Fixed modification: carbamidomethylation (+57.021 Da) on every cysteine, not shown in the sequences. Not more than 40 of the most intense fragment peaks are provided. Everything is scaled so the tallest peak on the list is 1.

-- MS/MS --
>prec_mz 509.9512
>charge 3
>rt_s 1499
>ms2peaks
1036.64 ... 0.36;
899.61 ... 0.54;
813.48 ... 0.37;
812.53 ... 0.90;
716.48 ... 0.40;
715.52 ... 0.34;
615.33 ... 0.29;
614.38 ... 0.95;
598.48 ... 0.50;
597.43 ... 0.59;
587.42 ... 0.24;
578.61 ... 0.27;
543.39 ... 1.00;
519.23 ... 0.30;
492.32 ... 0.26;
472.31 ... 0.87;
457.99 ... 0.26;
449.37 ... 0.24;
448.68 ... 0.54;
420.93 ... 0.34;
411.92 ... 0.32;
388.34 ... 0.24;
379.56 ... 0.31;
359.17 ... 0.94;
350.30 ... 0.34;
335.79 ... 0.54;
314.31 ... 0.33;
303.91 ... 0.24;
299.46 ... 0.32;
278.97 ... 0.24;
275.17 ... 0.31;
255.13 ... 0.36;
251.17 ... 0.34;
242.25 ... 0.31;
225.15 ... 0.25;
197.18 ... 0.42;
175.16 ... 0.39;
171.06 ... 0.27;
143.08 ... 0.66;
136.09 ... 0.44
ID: AAVLHHSPTAAISPR
Posterior probability: 0.99
Mods: none | Calculated monoisotopic mass: 1526.8318 Da | Error: +0.0 ppm | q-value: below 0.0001 | Species: Mycolicibacterium smegmatis
Matched peaks:
143.08	b2
175.16	y1
225.15	b3-NH3
242.25	b3
359.17	y3
457.99	b9(2+)
472.31	y4
492.32	b5
519.23	y10(2+)
543.39	y5
578.61	y11-H2O(2+)
587.42	y11(2+)
614.38	y6
615.33	y6 iso1
715.52	y7
716.48	b7
812.53	y8
899.61	y9
1036.64	y10

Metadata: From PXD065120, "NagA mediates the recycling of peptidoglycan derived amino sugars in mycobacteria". The sample analysed here came from Mycolicibacterium smegmatis. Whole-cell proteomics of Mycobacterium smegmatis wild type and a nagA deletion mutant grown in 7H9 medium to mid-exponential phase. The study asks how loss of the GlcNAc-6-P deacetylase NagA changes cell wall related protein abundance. The sample: material: whole cells; medium: Middlebrook 7H9; time: mid-exponential phase (OD600 0.8); genotype: wild type. Proteolysis: trypsin. Spectra from Orbitrap Fusion. Fragment masses are of low resolution, good to about 0.5 m/z.